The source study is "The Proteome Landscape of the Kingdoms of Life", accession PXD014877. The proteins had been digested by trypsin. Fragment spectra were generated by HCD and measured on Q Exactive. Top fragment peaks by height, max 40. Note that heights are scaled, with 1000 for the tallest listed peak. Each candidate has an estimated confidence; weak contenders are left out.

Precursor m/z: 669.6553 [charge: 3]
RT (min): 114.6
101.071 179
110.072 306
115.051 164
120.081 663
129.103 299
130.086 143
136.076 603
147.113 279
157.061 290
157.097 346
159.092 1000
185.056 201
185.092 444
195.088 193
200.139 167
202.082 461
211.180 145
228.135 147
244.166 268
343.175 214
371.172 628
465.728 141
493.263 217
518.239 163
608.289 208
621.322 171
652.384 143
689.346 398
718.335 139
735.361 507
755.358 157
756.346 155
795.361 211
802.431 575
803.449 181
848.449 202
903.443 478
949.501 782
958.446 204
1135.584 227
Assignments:
y1: 147.113
y5: 493.263
y6: 621.322
y7: 735.361
y8: 848.449
y16++: 903.443
b2: 202.082
y1-H2O: 129.103
y1-NH3: 130.086
y7-NH3: 718.335
b2-NH3: 185.056
int(LN-CO): 200.139
int(LN): 228.135
immonium Q: 101.071
immonium H: 110.072
immonium F: 120.081
immonium Y: 136.076
Leading candidate: SNPLQHFDGYLNQSATSK (confidence 90%)
Error: -2.6 ppm; Intensity explained: 42%; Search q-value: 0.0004; Protein: Arachidonate--CoA ligase (SLC27A4, A0A8V1ABS5); Taxon: Gallus gallus; Observed mass: 2005.944 Da